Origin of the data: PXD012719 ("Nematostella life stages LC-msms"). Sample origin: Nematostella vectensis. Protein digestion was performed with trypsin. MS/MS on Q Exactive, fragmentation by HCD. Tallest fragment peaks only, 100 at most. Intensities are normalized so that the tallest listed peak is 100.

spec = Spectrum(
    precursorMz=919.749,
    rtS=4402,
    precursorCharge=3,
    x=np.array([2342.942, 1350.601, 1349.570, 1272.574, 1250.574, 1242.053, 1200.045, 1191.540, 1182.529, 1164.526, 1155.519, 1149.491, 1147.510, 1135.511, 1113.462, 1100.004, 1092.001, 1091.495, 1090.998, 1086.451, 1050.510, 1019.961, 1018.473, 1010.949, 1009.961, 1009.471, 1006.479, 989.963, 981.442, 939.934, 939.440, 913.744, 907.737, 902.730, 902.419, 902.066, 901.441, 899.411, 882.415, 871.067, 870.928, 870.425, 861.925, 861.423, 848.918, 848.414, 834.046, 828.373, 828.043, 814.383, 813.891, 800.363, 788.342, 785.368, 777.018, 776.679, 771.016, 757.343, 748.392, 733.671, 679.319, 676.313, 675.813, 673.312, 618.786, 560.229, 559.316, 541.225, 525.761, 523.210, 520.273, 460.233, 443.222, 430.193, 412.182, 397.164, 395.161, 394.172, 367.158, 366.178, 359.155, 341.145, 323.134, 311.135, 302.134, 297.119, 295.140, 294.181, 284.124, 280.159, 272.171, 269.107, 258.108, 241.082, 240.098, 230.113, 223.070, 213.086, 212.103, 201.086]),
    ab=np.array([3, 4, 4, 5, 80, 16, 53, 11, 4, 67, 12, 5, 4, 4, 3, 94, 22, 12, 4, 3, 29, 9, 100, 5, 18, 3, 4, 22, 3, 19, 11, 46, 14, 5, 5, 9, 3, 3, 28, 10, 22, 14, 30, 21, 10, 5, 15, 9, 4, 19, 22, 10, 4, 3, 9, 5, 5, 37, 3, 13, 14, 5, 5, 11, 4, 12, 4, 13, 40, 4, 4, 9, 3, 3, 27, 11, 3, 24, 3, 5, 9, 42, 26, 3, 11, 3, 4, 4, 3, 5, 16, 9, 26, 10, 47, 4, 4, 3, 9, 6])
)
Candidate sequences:
#1 EQTAEYGTNHIYNADTFNEMRPR | firm
PTMs: none | Elemental formula: C117H173N35O41S | Share of listed intensity explained: 70% | Cleavages seen: 15 of 22 | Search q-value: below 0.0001 | From protein: Alpha-N-acetylglucosaminidase (NEMVEDRAFT_v1g89359, A7RQ06) | Residues: 236-258 | Measured neutral mass: 2756.225 Da
Annotation: 272.171 = y2, 559.316 = y4, 280.159 = y4^2, 1050.510 = y8, 525.761 = y8^2, 618.786 = y10^2, 675.813 = y11^2, 757.343 = y12^2, 813.891 = y13^2, 882.415 = y14^2, 939.440 = y15^2, 989.963 = y16^2, 1018.473 = y17^2, 1100.004 = y18^2, 1164.526 = y19^2, 1200.045 = y20^2, 800.363 = y20^3, 1250.574 = y21^2, 834.046 = y21^3, 258.108 = b2, 359.155 = b3, 430.193 = b4, 785.368 = y6-NH3, 981.442 = y16-NH3^2, 1009.471 = y17-H2O^2, 1009.961 = y17-NH3^2, 1090.998 = y18-H2O^2, 1091.495 = y18-NH3^2, 1155.519 = y19-H2O^2, 1191.540 = y20-NH3^2, 1242.053 = y21-NH3^2, 240.098 = b2-H2O, 241.082 = b2-NH3, 341.145 = b3-H2O, 412.182 = b4-H2O, 541.225 = b5-H2O, 1113.462 = b10-H2O, 788.342 = b14-NH3^2, 230.113 = a2, 913.744 = prec-H2O^3, 201.086 = int AE, 284.124 = int TAE-H2O, 302.134 = int TAE, 676.313 = y11^2 M+1, 939.934 = y15^2 M+1, 1092.001 = y18-NH3^2 M+1